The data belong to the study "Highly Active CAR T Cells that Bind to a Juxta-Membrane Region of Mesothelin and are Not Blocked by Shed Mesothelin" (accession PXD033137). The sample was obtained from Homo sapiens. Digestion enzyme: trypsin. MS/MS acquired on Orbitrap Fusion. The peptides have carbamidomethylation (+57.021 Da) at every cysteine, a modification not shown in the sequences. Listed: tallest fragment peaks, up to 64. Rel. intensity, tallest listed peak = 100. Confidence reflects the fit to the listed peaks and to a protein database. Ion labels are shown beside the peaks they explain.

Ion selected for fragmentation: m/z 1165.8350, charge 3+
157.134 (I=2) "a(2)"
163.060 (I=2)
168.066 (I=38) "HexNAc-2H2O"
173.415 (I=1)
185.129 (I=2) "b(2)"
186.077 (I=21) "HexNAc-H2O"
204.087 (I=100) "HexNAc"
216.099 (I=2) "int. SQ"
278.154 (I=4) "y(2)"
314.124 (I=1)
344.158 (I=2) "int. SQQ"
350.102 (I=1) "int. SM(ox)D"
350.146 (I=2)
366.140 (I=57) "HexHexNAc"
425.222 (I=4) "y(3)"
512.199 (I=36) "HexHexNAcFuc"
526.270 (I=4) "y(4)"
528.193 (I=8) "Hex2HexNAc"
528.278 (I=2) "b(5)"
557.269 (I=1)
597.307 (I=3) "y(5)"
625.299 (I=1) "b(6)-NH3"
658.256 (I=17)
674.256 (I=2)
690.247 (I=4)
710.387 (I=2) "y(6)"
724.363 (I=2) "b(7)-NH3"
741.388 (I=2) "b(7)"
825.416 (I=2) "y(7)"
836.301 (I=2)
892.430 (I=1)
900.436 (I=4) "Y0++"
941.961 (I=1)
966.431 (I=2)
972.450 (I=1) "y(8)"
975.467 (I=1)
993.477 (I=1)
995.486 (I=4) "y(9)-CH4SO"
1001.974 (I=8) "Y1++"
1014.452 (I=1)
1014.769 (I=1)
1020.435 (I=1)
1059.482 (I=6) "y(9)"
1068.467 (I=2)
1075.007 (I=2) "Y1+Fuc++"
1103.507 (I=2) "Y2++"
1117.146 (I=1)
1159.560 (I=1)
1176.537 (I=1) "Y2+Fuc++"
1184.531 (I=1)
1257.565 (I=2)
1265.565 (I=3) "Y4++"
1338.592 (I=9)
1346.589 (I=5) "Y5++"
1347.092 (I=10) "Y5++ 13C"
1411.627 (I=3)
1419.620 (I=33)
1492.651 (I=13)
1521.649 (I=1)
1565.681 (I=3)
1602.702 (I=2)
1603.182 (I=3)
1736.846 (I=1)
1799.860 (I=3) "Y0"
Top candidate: ALSQQNVSM(ox)DLATFMK plus an N-glycan near 1696 Da; its composition is open
Match probability: 0.90
Close rivals: none found